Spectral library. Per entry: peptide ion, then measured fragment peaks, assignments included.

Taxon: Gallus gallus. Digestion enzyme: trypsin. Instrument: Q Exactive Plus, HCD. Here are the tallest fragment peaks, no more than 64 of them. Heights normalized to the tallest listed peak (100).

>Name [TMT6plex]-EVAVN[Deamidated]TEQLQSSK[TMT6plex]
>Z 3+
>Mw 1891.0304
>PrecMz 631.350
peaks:
550.338:100 = y3
743.411:68 = b5
529.318:56 = b3
678.396:48 = y4
463.307:47 = y2
628.384:44 = b4
973.501:40 = b7
376.275:35 = y1
844.457:30 = b6
102.055:27 = immonium E
826.447:27 = b6-H2O
1101.566:27 = b8
101.071:22 = immonium Q
458.281:20 = b2
661.375:19 = y4-NH3
230.170:19 = tag ion
791.479:18 = y5
199.071:16
478.248:16
330.697:15 = y4-H2O++
413.728:14
231.097:12 = internal TE
240.097:12 = internal EQ-H2O
359.211:10 = b1
242.149:9 = internal QL
197.128:9
1102.556:9
660.383:8 = y4-H2O
945.508:8 = a7
422.738:8
955.489:8 = b7-H2O
800.450:7
258.107:6 = internal EQ
359.157:6 = internal TEQ
215.103:6 = internal VN[Deamidated]
196.144:6
414.235:6
171.076:5
328.112:5
1371.464:5
593.000:5
198.087:5
549.337:5
550.423:5
742.408:5
643.359:5
225.122:5
464.255:4
214.156:4 = internal QL-CO
175.119:4
314.697:4
568.834:4
338.417:4
151.043:4
182.025:4
249.713:4
281.672:4
120.192:4
220.964:4
144.234:3
308.162:3
258.635:3
END
How sure: 99%

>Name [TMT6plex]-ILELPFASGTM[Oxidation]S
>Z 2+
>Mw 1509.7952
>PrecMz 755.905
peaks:
698.461:100 = b4
585.379:83 = b3
253.084:33 = y2
942.582:28 = b6
343.253:21 = b1
1013.610:18 = b7
456.334:17 = b2
398.261:15
230.170:15 = tag ion
189.086:12 = y2-CH4SO
670.462:10 = a4
698.347:9
235.074:9 = y2-H2O
228.097:8
393.142:8 = y4-H2O
354.132:8 = y3
315.258:7 = a1
586.374:7
375.131:7
1075.547:7
336.121:7 = y3-H2O
914.589:6 = a6
795.507:6 = b5
943.571:6
171.076:6
831.304:6
329.146:6
218.047:6
217.133:5
697.449:5
417.321:5
226.981:5
376.275:5
334.545:5
250.482:5
161.054:4
END
How sure: 99%